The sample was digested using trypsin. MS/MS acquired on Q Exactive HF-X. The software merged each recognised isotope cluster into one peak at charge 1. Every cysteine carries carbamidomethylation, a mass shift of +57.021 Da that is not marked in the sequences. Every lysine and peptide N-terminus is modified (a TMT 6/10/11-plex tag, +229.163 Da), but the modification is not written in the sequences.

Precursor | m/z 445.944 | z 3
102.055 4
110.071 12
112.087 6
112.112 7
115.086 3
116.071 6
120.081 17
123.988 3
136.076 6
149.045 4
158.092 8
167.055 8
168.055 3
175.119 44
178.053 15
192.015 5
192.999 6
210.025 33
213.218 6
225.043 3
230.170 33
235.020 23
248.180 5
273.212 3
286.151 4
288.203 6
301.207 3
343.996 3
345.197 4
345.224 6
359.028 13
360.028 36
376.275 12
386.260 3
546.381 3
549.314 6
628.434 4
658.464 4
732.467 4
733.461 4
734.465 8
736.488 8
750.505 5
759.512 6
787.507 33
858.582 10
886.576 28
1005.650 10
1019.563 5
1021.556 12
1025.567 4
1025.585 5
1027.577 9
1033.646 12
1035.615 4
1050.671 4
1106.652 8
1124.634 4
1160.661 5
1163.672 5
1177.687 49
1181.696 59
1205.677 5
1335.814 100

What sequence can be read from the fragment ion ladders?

Precursor m/z 445.944, charge 3+, neutral mass 1334.810 Da.

We read the y series from the C-terminus, starting from water plus a proton (19.018):
y1 175.119: +156.101 = R
y 549.314: +374.195 = unidentified residues
y 1035.615: +486.301 = a mass that would fit E + K(+229.16)
From the final y ion to the whole peptide (MH+): 300.20 = A with the terminal +229.16

b ladder as read from the N-terminus, with a proton (1.007) as the base:
b1 301.207: +300.200 = A with the terminal +229.16
b2 658.464: +357.257 = K(+229.16)
b3 787.507: +129.043 = E
b4 886.576: +99.069 = V
b5 1033.646: +147.070 = F
From the last b ion up to MH+ less water: 284.16 = a mass that would fit Q + R

The complement of y 175.119 lies 128.06 from b 1033.646: Q

It matches AKEVFQR, which is 1334.808 Da by calculation.

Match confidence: very strong
Fragment annotation: 102.055 -> Imm-E, 112.087 -> Imm-R-NH3, 120.081 -> Imm-F, 158.092 -> y1-NH3+, 175.119 -> y1+, 230.170 -> tag ion, 273.212 -> a1+, 286.151 -> y2-NH3+, 301.207 -> b1+, 549.314 -> y4+, 658.464 -> b2+, 759.512 -> a3+, 787.507 -> b3+, 858.582 -> a4+, 886.576 -> b4+, 1005.650 -> a5+, 1033.646 -> b5+, 1035.615 -> y6+, 1335.814 -> prec+